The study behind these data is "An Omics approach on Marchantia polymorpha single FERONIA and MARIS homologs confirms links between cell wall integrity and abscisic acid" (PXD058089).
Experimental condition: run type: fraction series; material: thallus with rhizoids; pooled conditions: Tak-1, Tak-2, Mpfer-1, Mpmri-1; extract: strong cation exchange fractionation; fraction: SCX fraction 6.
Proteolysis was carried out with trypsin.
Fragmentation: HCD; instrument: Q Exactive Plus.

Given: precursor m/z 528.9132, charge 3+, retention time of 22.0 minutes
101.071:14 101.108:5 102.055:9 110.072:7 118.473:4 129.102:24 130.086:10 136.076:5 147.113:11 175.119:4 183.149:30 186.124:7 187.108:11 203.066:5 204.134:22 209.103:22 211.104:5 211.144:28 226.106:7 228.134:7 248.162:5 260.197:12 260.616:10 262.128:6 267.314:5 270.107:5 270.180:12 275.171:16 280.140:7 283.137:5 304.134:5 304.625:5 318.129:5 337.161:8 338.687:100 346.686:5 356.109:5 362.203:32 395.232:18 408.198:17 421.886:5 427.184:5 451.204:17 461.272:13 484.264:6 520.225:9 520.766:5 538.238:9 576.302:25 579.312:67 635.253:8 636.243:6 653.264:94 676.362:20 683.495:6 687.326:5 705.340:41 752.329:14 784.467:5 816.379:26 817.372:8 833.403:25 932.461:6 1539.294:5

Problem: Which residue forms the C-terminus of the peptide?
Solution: K, that is, lysine.

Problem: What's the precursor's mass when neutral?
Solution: 1583.718 Da, calculated as (m/z − 1.00728) × 3.

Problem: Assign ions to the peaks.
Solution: y1 147.113, y2 204.134, y3 275.171, y4 362.203, y5 461.272, y6 576.302, y7 705.340, y8 833.403, y9 932.461, b2 209.103, b3 280.140, b4 337.161, b5 451.204, b5++ 226.106, b6 538.238, b7 653.264, b8 752.329, y1-H2O 129.102, y1-NH3 130.086, y2-H2O 186.124, y2-NH3 187.108, y7-H2O 687.326, y8-NH3 816.379, y8-H2O++ 408.198, b3-H2O 262.128, b6-H2O 520.225, b6-H2O++ 260.616, b7-H2O 635.253, b7-NH3 636.243, b7-H2O++ 318.129, SD internal 203.066, VQ internal 228.134, immonium Q 101.071, immonium K 101.108, immonium E 102.055, immonium H 110.072

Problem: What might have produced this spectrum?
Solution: HAAGNSDVQEDVSAGK
P(correct): 99%